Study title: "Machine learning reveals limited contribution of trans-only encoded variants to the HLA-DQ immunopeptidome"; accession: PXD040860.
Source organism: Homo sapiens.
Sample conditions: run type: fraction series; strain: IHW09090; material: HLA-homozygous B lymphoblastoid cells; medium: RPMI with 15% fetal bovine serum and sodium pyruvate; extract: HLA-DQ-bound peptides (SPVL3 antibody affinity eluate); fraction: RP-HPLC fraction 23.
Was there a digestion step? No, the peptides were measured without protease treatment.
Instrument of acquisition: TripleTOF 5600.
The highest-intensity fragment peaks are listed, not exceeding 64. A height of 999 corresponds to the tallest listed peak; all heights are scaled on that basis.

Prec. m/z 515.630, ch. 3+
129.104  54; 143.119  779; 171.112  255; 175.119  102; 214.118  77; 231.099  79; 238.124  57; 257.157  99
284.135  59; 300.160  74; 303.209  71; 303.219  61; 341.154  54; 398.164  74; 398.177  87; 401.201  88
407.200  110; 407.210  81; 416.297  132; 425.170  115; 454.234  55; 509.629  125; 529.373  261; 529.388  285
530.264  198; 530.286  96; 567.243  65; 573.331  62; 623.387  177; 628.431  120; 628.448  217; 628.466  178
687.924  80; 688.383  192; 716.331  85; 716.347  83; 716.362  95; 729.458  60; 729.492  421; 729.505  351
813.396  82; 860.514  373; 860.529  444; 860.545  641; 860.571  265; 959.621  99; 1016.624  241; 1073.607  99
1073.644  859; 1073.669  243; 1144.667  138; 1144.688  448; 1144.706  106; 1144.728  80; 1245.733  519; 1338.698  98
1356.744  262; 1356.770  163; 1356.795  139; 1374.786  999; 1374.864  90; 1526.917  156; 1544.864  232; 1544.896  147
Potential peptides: {"GIETAGGVMTVLIKR": 0.99}
Share of listed intensity explained: 53%
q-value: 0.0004
Organism: Homo sapiens
Measured neutral mass: 1543.868 Da
Residues whose order the peaks leave open: G1-I2
Marked peaks:
129.104  54 [?]; 143.119  779 [a2]; 171.112  255 [b2]; 175.119  102 [y1]; 214.118  77 [internal-GGV]; 231.099  79 [internal-ET]; 238.124  57 [?]; 257.157  99 [?]
284.135  59 [?]; 300.160  74 [b3]; 303.209  71 [y2]; 303.219  61 [?]; 341.154  54 [?]; 398.164  74 [?]; 398.177  87 [?]; 401.201  88 [b4]
407.200  110 [?]; 407.210  81 [?]; 416.297  132 [y3]; 425.170  115 [?]; 454.234  55 [b5-H2O]; 509.629  125 [p-H2O(3+)]; 529.373  261 [?]; 529.388  285 [y4]
530.264  198 [?]; 530.286  96 [?]; 567.243  65 [?]; 573.331  62 [?]; 623.387  177 [?]; 628.431  120 [?]; 628.448  217 [y5]; 628.466  178 [?]
687.924  80 [?]; 688.383  192 [?]; 716.331  85 [?]; 716.347  83 [?]; 716.362  95 [?]; 729.458  60 [?]; 729.492  421 [y6]; 729.505  351 [?]
813.396  82 [?]; 860.514  373 [?]; 860.529  444 [?]; 860.545  641 [y7]; 860.571  265 [?]; 959.621  99 [y8]; 1016.624  241 [y9]; 1073.607  99 [?]
1073.644  859 [y10]; 1073.669  243 [?]; 1144.667  138 [?]; 1144.688  448 [y11]; 1144.706  106 [?]; 1144.728  80 [?]; 1245.733  519 [y12]; 1338.698  98 [?]
1356.744  262 [?]; 1356.770  163 [y13-H2O]; 1356.795  139 [?]; 1374.786  999 [y13]; 1374.864  90 [?]; 1526.917  156 [?]; 1544.864  232 [?]; 1544.896  147 [?]